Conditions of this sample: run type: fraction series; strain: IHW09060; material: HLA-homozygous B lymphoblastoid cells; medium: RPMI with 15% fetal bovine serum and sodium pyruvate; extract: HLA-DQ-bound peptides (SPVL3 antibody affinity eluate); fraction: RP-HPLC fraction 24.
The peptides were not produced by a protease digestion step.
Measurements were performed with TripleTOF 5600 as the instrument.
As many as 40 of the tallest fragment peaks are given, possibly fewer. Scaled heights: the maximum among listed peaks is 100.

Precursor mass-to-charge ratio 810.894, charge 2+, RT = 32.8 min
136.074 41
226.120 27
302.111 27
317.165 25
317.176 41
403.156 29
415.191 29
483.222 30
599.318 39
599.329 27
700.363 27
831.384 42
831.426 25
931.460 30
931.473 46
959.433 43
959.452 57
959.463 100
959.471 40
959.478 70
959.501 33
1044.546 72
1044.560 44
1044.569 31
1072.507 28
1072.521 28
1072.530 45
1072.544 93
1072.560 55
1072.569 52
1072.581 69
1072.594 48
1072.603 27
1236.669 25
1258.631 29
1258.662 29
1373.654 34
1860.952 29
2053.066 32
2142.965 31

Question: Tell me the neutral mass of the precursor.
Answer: The m/z less the proton mass (1.00728), all multiplied by 2, is 1619.773 Da.

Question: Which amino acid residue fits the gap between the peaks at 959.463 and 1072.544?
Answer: The gap is 113.081, which matches leucine or isoleucine (L/I), residue mass 113.084.

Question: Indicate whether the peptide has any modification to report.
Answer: No modifications to list.

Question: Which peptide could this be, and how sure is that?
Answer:
- DDRLVTMQIWDTAG (99%)

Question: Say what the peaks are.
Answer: 403.156: int. WDT, 483.222: b4-17, 599.318: b5, 700.363: b6, 931.473: a8, 959.463: b8, 1044.546: a9, 1072.544: b9, 1258.631: b10, 1373.654: b11